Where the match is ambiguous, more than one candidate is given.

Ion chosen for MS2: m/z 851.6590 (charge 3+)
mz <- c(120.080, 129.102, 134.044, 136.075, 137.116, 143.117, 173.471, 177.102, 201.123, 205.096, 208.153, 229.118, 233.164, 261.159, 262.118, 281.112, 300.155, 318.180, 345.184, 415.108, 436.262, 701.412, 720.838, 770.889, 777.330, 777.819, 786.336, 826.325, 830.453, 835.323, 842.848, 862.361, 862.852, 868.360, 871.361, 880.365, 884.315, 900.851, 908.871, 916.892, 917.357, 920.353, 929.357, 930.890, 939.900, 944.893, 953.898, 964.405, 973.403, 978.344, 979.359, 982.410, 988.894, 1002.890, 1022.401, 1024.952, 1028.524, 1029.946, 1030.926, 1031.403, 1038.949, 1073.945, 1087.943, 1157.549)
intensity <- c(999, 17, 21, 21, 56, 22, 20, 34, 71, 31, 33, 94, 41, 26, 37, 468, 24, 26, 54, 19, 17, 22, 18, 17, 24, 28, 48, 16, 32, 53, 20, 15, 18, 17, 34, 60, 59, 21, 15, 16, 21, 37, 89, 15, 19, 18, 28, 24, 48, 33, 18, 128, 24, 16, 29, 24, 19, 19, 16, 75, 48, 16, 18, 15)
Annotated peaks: 134.044 -> y(1), 281.112 -> y(2), 786.336 -> y(7), 229.118 -> b(2), 300.155 -> b(3), 436.262 -> b(4), 701.412 -> b(6), 830.453 -> b(7), 884.315 -> b(14) 2+, 978.344 -> b(16) 2+, 1028.524 -> b(9)-H3PO4, 1157.549 -> b(10)-H3PO4, 777.819 -> b(13)-H3PO4 2+, 835.323 -> b(14)-H3PO4 2+, 900.851 -> b(15)-H3PO4 2+, 929.357 -> b(16)-H3PO4 2+, 1002.890 -> b(17)-H3PO4 2+, 1031.403 -> b(18)-H3PO4 2+, 1087.943 -> b(19)-H3PO4 2+, 201.123 -> a(2), 177.102 -> internal GF-CO, 205.096 -> internal GF, 208.153 -> internal AK[Label:13C(6)15N(2)], 233.164 -> internal LF-CO, 261.159 -> internal LF, 262.118 -> internal GFG, 318.180 -> internal FGL, 120.080 -> Imm-F
Peptide call: VEAK[Label:13C(6)15N(2)]K[Label:13C(6)15N(2)]EES[Phospho]EES[Phospho]DDDMGFGLFD (near certain)
Modified residues: a heavy SILAC label on K4, a heavy SILAC label on K5, phosphorylation on S8 and phosphorylation on S11; Formula: C88[13C]12H151N19[15N]4O48P2S; Theoretical neutral mass: 2551.9562 Da; Precursor error: -0.4 ppm; Explained intensity: 71%; Source protein: Large ribosomal subunit protein P1 (RPLP1, P05386); Position in protein: 94-114; Taxon: Homo sapiens; Precursor neutral mass: 2551.955 Da; Residues whose order the peaks leave open: V1-E2, K5-E6, S8-D14, M15-G16, F17-L19

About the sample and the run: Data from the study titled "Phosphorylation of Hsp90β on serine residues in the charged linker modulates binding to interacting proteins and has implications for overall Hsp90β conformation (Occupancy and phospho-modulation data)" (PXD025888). Species: Homo sapiens. Spectrometer: Orbitrap Fusion.